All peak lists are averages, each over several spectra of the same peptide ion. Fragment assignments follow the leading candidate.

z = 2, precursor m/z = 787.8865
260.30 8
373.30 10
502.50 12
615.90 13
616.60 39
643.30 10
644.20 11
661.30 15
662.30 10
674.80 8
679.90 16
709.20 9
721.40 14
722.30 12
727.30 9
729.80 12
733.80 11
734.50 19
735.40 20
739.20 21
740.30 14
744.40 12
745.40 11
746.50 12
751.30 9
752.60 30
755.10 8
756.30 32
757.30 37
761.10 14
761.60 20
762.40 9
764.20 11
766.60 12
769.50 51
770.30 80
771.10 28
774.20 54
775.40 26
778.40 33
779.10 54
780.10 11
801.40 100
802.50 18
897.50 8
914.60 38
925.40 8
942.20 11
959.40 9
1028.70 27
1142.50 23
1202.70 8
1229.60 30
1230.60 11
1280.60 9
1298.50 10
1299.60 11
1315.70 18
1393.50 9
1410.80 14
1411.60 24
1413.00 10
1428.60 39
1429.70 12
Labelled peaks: y(2) at 260.30; y(3) at 373.30; y(4) at 502.50; y(5) at 616.60; y(6) at 744.40; y(7) at 801.40; y(8) at 914.60; y(9) at 1028.70; y(10) at 1142.50; y(11) at 1229.60; y(12)(2+) at 679.90; b(6) at 661.30; b(7) at 774.20; b(9) at 959.40; b(12) at 1315.70; b(13) at 1428.60; y(6)-NH3 at 727.30; y(8)-NH3 at 897.50; b(6)-H2O at 643.30; b(6)-NH3 at 644.20; b(7)-H2O at 756.30; b(7)-NH3 at 757.30; b(12)-NH3 at 1298.50; b(13)-NH3 at 1411.60; p-H2O(2+) at 779.10; y(7)+i at 802.50; y(11)+i at 1230.60; b(13)+i at 1429.70
Leading candidate: DTESNNLGQNELLK
How sure: 99%
Other contenders: none close
PTMs: none | Formula: C64H107N19O27 | Calculated mass: 1573.7584 Da | Intensity explained: 53% | Protein: Pre-mRNA-processing factor 17 (prp17, O43071) | Position in protein: 187-200 | Stretches of unproven order: D1-T2

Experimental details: Species sampled: Schizosaccharomyces pombe. Ion dissociation was performed by CID. Low-resolution MS/MS; allow 0.5 m/z on fragment masses.